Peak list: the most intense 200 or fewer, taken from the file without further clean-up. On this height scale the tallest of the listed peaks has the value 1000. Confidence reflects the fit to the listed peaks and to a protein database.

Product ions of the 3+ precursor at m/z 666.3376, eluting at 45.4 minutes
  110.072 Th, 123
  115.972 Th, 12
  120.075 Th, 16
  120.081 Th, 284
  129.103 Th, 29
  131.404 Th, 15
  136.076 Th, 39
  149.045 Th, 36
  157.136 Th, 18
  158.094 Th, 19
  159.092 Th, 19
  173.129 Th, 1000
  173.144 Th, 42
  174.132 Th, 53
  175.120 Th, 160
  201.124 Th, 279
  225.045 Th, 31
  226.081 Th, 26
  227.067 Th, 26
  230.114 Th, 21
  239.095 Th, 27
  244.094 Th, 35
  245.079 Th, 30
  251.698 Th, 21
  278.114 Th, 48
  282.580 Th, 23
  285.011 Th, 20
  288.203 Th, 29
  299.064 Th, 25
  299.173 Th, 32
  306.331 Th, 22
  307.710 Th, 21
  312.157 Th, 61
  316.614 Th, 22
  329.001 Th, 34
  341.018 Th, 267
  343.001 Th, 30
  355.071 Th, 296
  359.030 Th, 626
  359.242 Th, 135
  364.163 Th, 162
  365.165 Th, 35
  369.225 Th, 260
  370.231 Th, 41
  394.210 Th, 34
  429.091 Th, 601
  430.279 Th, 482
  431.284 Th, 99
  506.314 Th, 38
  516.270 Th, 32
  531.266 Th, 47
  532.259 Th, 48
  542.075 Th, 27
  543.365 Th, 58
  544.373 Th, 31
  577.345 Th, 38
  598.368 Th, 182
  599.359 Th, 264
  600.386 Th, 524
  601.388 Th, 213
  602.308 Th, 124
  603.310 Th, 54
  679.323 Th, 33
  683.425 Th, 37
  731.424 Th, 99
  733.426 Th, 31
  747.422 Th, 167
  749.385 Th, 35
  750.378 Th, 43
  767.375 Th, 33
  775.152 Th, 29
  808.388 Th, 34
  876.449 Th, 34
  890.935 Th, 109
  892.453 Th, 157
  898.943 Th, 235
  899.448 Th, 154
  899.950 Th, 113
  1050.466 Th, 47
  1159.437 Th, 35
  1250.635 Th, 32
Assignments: 110.072 (imm. H) | 120.081 (imm. F) | 158.094 (y1-NH3) | 173.129 (a2) | 174.132 (a2 13C) | 175.120 (y1) | 201.124 (b2) | 226.081 (int. NE-H2O) | 244.094 (int. NE) | 288.203 (y2) | 359.242 (y3) | 364.163 (int. PEH) | 365.165 (int. PEH 13C) | 430.279 (y4) | 431.284 (y4 13C) | 543.365 (y5) | 544.373 (y5 13C) | 600.386 (y6) | 601.388 (y6 13C) | 679.323 (int. PEHPAF) | 683.425 (y7-CH4SO) | 747.422 (y7) | 898.943 (y16 2+) | 899.448 (y16 2+ 13C) | 899.950 (y16 2+ 13C2)
First choice: SLPEHPAFQNEM[Oxidation]GIAALR
Reliability: firm, 99%
Molecular formula: C87H137N25O27S; Mass error: +3.7 ppm; Intensity explained: 50%; Bonds covered: 8 of 17; Species: Homo sapiens; Order taken from the database: S1-L2, P3-E11

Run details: The sample was sourced from Homo sapiens. The protease here was trypsin. The technique used to fragment the peptides was HCD.